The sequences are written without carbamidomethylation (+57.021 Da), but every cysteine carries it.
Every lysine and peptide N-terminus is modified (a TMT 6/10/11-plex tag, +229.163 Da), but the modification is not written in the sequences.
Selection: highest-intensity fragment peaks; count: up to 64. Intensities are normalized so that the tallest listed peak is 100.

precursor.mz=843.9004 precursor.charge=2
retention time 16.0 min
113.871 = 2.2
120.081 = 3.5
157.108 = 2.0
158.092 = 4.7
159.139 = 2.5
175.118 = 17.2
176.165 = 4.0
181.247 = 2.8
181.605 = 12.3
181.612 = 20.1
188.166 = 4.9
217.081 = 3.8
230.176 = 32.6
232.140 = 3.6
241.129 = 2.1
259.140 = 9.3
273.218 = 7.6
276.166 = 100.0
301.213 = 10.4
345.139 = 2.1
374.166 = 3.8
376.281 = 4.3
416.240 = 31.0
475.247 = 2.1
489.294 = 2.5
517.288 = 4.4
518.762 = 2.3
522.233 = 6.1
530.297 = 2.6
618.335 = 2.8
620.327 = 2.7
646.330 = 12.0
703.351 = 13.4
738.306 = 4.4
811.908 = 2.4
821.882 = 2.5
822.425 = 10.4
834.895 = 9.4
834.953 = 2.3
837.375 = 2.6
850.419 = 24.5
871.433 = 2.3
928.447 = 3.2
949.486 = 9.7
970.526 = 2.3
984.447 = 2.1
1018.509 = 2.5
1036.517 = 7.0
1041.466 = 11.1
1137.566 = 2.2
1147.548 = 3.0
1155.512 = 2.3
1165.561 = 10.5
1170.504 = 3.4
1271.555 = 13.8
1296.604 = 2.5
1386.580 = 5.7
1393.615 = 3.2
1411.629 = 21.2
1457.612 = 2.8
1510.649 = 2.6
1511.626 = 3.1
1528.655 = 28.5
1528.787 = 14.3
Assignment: ADTEGFVSEMDTR
Match confidence: very high, 99%
Modifications: only the fixed ones | Chemical formula: C67[13C]4H112N17[15N]O27S | Backbone bonds with an ion: 12 of 12 | Protein match: Thymidine phosphorylase (deoA, Q8XB35) | Species: Escherichia coli | Neutral mass: 1685.786 Da | Specificity: one end was not made by the enzyme
Identified fragments: y1 +R 175.12; y2 +T 276.17; y4 +MD 522.23; y6 +SE 738.31; y7 +V 837.38; y8 +F 984.45; y9 +G 1041.47; y10 +E 1170.50; y11 +T 1271.56; y12 +D 1386.58; b1 +A 301.21; b2 +D 416.24; b3 +T 517.29; b4 +E 646.33; b5 +G 703.35; b6 +F 850.42; b7 +V 949.49; b8 +S 1036.52; b9 +E 1165.56; b10 +M 1296.60; b11 +D 1411.63; y1-H2O 157.11; y1-NH3 158.09; y2-NH3 259.14; y3-NH3 374.17; b8-H2O 1018.51; b9-H2O 1147.55; b11-H2O 1393.62; a3 489.29; a4 618.34; a6 822.43; a9 1137.57; precursor-H2O 2+ 834.90; int. DT 217.08; imm. F 120.08

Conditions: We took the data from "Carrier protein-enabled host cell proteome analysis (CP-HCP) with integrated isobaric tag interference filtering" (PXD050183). The biological material was derived from Escherichia coli. The sample: strain: DH5-alpha; material: cell lysate digest; medium: LB broth. Protease for the digest: trypsin. Spectra were recorded on Orbitrap Fusion using HCD fragmentation.